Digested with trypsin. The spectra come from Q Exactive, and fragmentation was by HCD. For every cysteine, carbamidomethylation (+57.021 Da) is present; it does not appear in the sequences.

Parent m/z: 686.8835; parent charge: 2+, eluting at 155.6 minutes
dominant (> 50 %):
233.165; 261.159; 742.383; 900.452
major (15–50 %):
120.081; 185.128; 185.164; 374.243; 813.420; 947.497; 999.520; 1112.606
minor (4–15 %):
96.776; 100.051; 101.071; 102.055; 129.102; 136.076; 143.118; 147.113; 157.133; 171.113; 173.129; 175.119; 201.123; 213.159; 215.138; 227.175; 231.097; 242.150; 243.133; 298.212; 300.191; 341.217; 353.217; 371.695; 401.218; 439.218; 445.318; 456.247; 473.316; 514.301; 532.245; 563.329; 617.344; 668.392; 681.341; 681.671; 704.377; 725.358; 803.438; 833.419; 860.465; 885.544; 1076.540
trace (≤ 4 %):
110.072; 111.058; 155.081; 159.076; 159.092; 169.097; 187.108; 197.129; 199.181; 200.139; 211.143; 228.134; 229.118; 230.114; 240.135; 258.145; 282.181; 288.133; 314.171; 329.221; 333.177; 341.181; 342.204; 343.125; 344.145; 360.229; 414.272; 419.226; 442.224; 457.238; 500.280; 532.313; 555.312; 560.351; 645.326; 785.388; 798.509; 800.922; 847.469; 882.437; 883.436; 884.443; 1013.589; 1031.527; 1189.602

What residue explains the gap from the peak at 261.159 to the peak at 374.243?
gap=113.084; residue=leucine or isoleucine (L/I); residue mass=113.084

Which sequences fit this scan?
FILVSAPIGNGER
Confidence in the match: confident

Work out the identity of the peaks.
mz,ion
102.055,immonium E
120.081,immonium F
143.118,IG-CO internal
159.076,SA internal
169.097,AP internal
171.113,IG internal
175.119,y1
185.164,LV-CO internal
187.108,VS internal
199.181,IL-CO internal
211.143,PI internal
213.159,LV internal
227.175,IL internal
233.165,a2
240.135,VSA-H2O internal
258.145,VSA internal
261.159,b2
282.181,API internal
300.191,LVS internal
371.695,y7++
374.243,b3
445.318,a4
473.316,b4
532.245,y5
645.326,y6
725.358,y7-NH3
742.383,y7
813.420,y8
882.437,y9-H2O
883.436,y9-H2O iso1
884.443,y9-H2O iso2
900.452,y9
999.520,y10
1112.606,y11

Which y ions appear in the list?
y1, y5, y6, y7, y8, y9, y10 and y11.